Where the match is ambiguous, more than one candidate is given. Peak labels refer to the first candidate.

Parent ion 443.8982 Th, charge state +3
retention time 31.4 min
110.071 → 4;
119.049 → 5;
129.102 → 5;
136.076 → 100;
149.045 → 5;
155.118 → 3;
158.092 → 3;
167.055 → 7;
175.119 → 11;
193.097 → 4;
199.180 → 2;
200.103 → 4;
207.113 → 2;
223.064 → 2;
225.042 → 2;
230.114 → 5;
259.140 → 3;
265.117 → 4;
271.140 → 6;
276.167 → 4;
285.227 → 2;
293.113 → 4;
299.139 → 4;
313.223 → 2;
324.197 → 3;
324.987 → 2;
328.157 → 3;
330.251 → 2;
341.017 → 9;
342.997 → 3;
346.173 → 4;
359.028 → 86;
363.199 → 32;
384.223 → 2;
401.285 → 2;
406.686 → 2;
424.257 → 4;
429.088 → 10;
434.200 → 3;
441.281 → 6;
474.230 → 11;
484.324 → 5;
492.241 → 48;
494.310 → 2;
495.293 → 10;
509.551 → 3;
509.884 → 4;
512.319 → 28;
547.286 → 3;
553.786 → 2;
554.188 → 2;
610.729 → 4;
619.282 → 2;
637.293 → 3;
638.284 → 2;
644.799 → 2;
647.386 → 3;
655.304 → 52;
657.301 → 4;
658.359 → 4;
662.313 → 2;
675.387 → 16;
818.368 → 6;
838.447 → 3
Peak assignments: Imm-Y 136.076, y5 655.304, y4 492.241, y3 363.199, b5 512.319, b6 675.387, y4-H2O 474.230, y1 175.119, b5-NH3 495.293, b4 441.281, AQA internal 271.140, y6 818.368, a5 484.324, YE-CO internal 265.117, b4-NH3 424.257, b6-NH3 658.359, AQ internal 200.103, y2 276.167, YE internal 293.113, y3-NH3 346.173, a6 647.386, y5 2+ 328.157, b7 838.447, y5-H2O 637.293, y1-NH3 158.092, y2-NH3 259.140, b3 313.223, LAQA internal 384.223, b5-H2O 494.310, y5-NH3 638.284, a3 285.227
Likeliest peptide: KLAQAYYESTR [high]
Modified residues: none; Error: +0.2 ppm; Matched intensity: 66%; Cleavages seen: 8 of 10; Taxon: Homo sapiens; Neutral mass: 1328.673 Da; Residues whose order the peaks leave open: K1-A3

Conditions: The sample derives from Homo sapiens. Frag. method: HCD.